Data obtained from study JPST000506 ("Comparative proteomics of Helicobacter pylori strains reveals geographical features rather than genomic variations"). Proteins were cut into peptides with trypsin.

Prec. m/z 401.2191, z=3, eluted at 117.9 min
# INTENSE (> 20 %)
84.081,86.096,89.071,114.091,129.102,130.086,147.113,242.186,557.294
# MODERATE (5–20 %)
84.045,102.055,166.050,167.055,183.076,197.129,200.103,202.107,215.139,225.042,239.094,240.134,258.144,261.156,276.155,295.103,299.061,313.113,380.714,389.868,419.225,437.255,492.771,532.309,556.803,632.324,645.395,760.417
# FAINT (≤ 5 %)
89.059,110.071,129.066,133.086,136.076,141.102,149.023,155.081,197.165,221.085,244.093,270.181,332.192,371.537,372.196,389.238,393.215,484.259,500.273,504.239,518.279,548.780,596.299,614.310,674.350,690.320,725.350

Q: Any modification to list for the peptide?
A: Modifications to report: none.

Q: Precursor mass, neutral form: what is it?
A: Evaluating 3 × (m/z − 1.00728) gives 1200.635 Da.

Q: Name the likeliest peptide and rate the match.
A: AQEIKNELEK (prob. 99%)

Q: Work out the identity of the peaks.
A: 129.102 -> y1-H2O, 86.096 -> imm(L/I), 84.081 -> imm(K-NH3), 147.113 -> y1, 557.294 -> y9-NH3^2, 130.086 -> y1-NH3, 492.771 -> y8-H2O^2, 200.103 -> b2, 183.076 -> b2-NH3, 632.324 -> y5, 276.155 -> y2, 760.417 -> y6, 258.144 -> y2-H2O, 437.255 -> y7^2, 102.055 -> imm(E), 380.714 -> y6^2, 556.803 -> y9-H2O^2, 84.045 -> imm(E-H2O), 389.238 -> y3, 614.310 -> y5-H2O, 372.196 -> y6-NH3^2, 500.273 -> y4-H2O, 518.279 -> y4

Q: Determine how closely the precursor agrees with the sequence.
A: Error in ppm: +0.4 (calculated m/z 401.2189).